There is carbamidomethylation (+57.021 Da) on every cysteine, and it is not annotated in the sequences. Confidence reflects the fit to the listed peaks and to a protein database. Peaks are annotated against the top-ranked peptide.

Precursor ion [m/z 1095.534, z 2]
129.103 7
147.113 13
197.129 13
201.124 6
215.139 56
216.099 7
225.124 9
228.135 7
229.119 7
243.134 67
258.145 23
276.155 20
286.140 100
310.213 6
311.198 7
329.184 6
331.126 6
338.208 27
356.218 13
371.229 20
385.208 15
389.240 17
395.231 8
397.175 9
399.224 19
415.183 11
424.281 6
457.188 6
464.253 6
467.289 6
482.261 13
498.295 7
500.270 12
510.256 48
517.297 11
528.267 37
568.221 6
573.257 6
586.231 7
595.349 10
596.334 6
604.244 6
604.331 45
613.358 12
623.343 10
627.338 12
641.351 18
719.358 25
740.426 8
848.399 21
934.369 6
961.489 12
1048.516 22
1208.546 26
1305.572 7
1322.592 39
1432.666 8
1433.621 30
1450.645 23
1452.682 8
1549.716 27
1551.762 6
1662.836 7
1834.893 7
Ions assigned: [(147.113, "y1 +K"), (276.155, "y2 +E"), (389.240, "y3 +I"), (517.297, "y4 +Q"), (604.331, "y5 +S"), (719.358, "y6 +D"), (848.399, "y7 +E"), (961.489, "y8 +L"), (1048.516, "y9 +S"), (1208.546, "y10 +C"), (1322.592, "y11 +N"), (1450.645, "y12 +Q"), (1549.716, "y13 +V"), (243.134, "b2 +EL"), (356.218, "b3 +L"), (528.267, "b5 +GD"), (641.351, "b6 +I"), (740.426, "b7 +V"), (129.103, "y1-H2O"), (258.145, "y2-H2O"), (371.229, "y3-H2O"), (500.270, "y4-NH3"), (1305.572, "y11-NH3"), (1433.621, "y12-NH3"), (225.124, "b2-H2O"), (338.208, "b3-H2O"), (395.231, "b4-H2O"), (510.256, "b5-H2O"), (623.343, "b6-H2O"), (215.139, "a2"), (613.358, "a6"), (201.124, "int(SL)"), (216.099, "int(SQ)"), (228.135, "int(VQ)"), (229.119, "int(DI)"), (286.140, "int(LGD)"), (329.184, "int(SQI)"), (331.126, "int(DSQ)"), (385.208, "int(GDIV)"), (399.224, "int(LLGD)")]
Shortlist:
#1 ELLGDIVQNCSLEDSQIEK [confident]
Calculated mass: 2189.0522 Da | Backbone bonds with an ion: 16 of 18 | Protein match: Cytochrome b-c1 complex subunit 1, mitochondrial (UQCRC1, P31930) | Protein positions: 145-163 | Taxon: Homo sapiens

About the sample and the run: Species of origin: Homo sapiens. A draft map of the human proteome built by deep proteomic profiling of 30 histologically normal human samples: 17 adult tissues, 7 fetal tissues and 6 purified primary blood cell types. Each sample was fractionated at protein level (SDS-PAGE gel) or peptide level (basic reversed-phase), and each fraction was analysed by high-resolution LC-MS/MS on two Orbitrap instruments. Conditions of this sample: clinical group: histologically normal; time: adult; material: monocytes; extract: basic reversed-phase peptide fractionation; method: basic reversed-phase fractionation, LTQ Orbitrap Elite; fraction: 16. Which fragmentation method? HCD.